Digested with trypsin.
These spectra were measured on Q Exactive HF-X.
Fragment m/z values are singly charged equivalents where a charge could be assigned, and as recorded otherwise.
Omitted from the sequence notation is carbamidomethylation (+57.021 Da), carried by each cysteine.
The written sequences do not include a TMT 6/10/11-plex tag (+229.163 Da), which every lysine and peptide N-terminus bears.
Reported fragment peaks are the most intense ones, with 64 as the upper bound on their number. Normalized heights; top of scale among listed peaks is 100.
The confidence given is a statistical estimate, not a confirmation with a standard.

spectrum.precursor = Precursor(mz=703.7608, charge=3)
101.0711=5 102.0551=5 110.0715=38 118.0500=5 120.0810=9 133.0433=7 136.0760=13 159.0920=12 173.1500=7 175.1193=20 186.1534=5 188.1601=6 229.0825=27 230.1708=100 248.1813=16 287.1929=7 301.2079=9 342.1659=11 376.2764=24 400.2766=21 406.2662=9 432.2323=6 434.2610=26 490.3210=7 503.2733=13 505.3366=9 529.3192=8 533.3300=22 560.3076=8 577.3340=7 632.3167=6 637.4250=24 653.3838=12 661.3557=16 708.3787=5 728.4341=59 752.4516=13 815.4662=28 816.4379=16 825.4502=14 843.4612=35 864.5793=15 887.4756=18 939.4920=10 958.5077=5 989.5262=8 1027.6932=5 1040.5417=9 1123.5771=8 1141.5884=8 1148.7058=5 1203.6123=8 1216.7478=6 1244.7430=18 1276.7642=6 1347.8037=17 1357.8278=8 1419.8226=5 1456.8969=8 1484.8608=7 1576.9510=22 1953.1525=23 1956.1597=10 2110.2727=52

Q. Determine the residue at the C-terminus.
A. Lysine, written K.

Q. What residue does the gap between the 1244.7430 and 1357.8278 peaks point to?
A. Difference 113.0848, in line with leucine or isoleucine (L/I) (residue mass 113.0841).

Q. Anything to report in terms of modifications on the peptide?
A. None.

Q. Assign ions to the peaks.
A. 376.28 is y1; 490.32 is y2; 653.38 is y3; 752.45 is y4; 1576.95 is y9; 287.19 is b1; 434.26 is b2; 533.33 is b3; 1244.74 is b7; 1357.83 is b8; 1456.90 is b9; 406.27 is a2; 505.34 is a3; 1216.75 is a7; 101.07 is Q immonium; 102.06 is E immonium; 120.08 is F immonium; 136.08 is Y immonium; 230.17 is cleaved tag

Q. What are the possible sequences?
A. GFVPQKEIVYNK
ID confidence: firm, 99%

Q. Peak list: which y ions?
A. y1, y2, y3, y4 and y9.

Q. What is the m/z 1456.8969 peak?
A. The annotation at m/z 1456.8969 is b9, which stands for the first 9 residues (GFVPQKEIV), charge 1+.

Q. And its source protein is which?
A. Proteasome activator complex subunit 4 (PSME4, Q14997), residues 25 to 36.